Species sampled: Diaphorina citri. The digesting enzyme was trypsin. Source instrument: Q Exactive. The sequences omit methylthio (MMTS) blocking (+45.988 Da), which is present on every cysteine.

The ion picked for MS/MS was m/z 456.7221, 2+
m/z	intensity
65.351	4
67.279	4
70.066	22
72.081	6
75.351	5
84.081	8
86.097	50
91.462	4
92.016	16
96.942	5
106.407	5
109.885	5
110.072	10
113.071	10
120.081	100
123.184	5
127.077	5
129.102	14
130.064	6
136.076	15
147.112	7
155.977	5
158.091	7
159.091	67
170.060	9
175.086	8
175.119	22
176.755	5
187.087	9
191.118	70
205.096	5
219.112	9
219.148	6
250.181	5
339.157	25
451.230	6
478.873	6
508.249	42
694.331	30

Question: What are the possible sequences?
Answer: AFWGFER
Est. probability: 95%

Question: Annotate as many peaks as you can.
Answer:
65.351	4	unknown
67.279	4	unknown
70.066	22	unknown
72.081	6	unknown
75.351	5	unknown
84.081	8	unknown
86.097	50	unknown
91.462	4	unknown
92.016	16	unknown
96.942	5	unknown
106.407	5	unknown
109.885	5	unknown
110.072	10	unknown
113.071	10	unknown
120.081	100	immonium F
123.184	5	unknown
127.077	5	unknown
129.102	14	unknown
130.064	6	unknown
136.076	15	unknown
147.112	7	unknown
155.977	5	unknown
158.091	7	y1-NH3
159.091	67	immonium W
170.060	9	unknown
175.086	8	unknown
175.119	22	y1
176.755	5	unknown
187.087	9	unknown
191.118	70	a2
205.096	5	GF internal
219.112	9	b2
219.148	6	unknown
250.181	5	unknown
339.157	25	y5-NH3++
451.230	6	y3
478.873	6	unknown
508.249	42	y4
694.331	30	y5